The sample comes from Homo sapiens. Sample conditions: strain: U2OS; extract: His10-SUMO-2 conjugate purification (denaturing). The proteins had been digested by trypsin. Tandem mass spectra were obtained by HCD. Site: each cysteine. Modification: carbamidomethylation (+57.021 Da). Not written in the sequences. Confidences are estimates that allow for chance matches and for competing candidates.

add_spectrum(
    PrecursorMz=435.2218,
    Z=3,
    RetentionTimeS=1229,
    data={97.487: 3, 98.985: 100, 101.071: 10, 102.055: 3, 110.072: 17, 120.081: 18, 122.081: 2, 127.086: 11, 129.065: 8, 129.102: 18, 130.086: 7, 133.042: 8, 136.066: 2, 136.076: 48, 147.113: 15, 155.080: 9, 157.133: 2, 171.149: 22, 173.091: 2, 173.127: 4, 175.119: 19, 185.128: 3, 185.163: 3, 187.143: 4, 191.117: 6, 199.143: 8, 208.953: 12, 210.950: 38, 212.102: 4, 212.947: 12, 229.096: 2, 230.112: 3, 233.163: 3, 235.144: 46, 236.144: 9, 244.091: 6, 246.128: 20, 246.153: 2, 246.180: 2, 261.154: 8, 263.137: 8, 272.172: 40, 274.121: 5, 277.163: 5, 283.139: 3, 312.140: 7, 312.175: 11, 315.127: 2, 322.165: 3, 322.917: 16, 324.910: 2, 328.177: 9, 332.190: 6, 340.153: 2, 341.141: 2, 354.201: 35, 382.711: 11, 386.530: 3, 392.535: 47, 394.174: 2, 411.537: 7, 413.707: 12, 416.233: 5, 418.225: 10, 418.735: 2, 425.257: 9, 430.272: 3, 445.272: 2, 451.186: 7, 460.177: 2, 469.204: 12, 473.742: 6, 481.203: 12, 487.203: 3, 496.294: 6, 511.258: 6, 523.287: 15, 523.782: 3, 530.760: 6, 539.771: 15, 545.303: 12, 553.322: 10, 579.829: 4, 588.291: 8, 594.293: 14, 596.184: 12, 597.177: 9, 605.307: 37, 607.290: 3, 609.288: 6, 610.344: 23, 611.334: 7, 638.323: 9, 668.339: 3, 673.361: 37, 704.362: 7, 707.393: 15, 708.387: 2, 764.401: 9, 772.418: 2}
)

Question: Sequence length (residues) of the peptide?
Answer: It contains 15 residues.

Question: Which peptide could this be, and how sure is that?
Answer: AGPGGEAGPGGALHR - 99%

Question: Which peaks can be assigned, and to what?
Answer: 175.119 is y1 | 312.175 is y2 | 425.257 is y3 | 496.294 is y4 | 553.322 is y5 | 277.163 is y5^2+ | 610.344 is y6 | 707.393 is y7 | 354.201 is y7^2+ | 382.711 is y8^2+ | 418.225 is y9^2+ | 511.258 is y11^2+ | 539.771 is y12^2+ | 588.291 is y13^2+ | 392.535 is y13^3+ | 129.065 is b2 | 283.139 is b4 | 469.204 is b6 | 473.742 is y10-H2O^2+ | 530.760 is y12-H2O^2+ | 451.186 is b6-H2O | 101.071 is a2 | 212.102 is internal GPG | 244.091 is internal GGE | 315.127 is internal GGEA | 102.055 is imm(E) | 110.072 is imm(H)